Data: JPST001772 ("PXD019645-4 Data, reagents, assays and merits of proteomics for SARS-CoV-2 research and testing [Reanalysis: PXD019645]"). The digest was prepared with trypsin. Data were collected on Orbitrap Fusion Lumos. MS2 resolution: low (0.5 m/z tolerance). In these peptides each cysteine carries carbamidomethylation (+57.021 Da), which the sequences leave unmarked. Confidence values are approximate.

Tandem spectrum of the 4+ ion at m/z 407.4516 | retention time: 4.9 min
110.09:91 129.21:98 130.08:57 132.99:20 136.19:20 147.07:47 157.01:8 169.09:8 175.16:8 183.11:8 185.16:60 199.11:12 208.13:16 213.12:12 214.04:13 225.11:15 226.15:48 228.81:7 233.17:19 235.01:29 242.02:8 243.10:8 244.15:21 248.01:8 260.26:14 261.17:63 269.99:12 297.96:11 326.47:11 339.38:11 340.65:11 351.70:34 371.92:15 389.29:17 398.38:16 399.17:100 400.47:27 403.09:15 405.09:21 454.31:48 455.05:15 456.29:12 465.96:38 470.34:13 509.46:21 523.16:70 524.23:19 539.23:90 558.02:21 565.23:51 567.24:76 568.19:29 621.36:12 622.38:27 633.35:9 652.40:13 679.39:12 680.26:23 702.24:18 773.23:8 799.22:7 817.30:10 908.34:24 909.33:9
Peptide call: QMRPAILDHCSGNK
Match confidence: near certain, 99%
Competing matches: none close
Modifications: only the fixed ones; Elemental formula: C66H111N23O21S2; Mass error: +0.4 ppm; Bonds covered: 9 of 13; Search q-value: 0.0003; Observed mass: 1625.777 Da; Stretches of unproven order: Q1-M2, R3-P4, A5-I6, S11-G12
Peak labels:
110.09 91 immonium H
129.21 98 y1-18
130.08 57 ?
132.99 20 ?
136.19 20 ?
147.07 47 y1
157.01 8 ?
169.09 8 ?
175.16 8 ?
183.11 8 ?
185.16 60 ?
199.11 12 ?
208.13 16 ?
213.12 12 ?
214.04 13 ?
225.11 15 ?
226.15 48 ?
228.81 7 ?
233.17 19 ?
235.01 29 ?
242.02 8 b2-18
243.10 8 b2-17 or y2-18
244.15 21 y2-17
248.01 8 ?
260.26 14 b2
261.17 63 y2
269.99 12 ?
297.96 11 ?
326.47 11 ?
339.38 11 ?
340.65 11 ?
351.70 34 y6(2+)
371.92 15 ?
389.29 17 ?
398.38 16 ?
399.17 100 ?
400.47 27 ?
403.09 15 precursor-18(4+)
405.09 21 y4
454.31 48 b8-18(2+)
455.05 15 ?
456.29 12 ?
465.96 38 y8(2+)
470.34 13 ?
509.46 21 ?
523.16 70 ?
524.23 19 ?
539.23 90 ?
558.02 21 y10(2+)
565.23 51 y5
567.24 76 b5-17
568.19 29 b5-17 M+1
621.36 12 ?
622.38 27 ?
633.35 9 ?
652.40 13 ?
679.39 12 b6-18
680.26 23 b6-17
702.24 18 y6
773.23 8 ?
799.22 7 y7-18
817.30 10 y7
908.34 24 ?
909.33 9 ?